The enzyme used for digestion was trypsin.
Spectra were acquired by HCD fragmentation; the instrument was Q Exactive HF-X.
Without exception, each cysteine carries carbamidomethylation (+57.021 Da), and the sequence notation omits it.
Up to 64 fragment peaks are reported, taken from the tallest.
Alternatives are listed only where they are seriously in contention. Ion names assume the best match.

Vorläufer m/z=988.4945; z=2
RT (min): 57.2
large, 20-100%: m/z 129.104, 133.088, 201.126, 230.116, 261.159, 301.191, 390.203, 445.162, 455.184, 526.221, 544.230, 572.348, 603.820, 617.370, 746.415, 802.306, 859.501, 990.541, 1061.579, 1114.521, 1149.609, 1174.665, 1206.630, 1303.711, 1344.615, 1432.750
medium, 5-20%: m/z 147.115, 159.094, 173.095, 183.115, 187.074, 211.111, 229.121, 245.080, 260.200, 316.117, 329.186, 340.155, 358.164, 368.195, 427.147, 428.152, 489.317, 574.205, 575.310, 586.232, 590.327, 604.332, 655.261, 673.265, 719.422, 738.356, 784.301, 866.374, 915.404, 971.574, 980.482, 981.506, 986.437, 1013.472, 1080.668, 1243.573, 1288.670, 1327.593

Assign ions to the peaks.
y1+ = 147.115, y2+ = 260.200, y6+ = 617.370, y7+ = 746.415, y8+ = 859.501, y9+ = 990.541, y10+ = 1061.579, y11+ = 1174.665, y12+ = 1303.711, y13+ = 1432.750, b2+ = 229.121, b3+ = 358.164, b5+ = 544.230, b8+ = 915.404, b9+ = 986.437, y1-H2O+ = 129.104, b2-H2O+ = 211.111, b3-H2O+ = 340.155, b4-H2O+ = 455.184, b5-H2O+ = 526.221, b6-H2O+ = 655.261, b7-H2O+ = 784.301, a2+ = 201.126, int. AT = 173.095, int. DA = 187.074, int. TQ = 230.116, int. ED = 245.080, int. EDA = 316.117, int. EDAE = 445.162

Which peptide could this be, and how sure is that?
1. EVEDAEEIAMIEGATQLK | 0.99

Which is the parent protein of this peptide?
UPF0298 protein RAK27_16820 (RAK27_16820, A0AAW9KDV8, Carnobacterium maltaromaticum), residues 89 to 106.

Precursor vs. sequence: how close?
The calculated m/z is 988.4801, so the error is +14.6 ppm.

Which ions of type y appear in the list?
y1, y2, y6, y7, y8, y9, y10, y11, y12 and y13.

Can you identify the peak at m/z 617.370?
Ion: y6+. m/z: 617.370. Corresponds to the last 6 residues (GATQLK), charge 1+.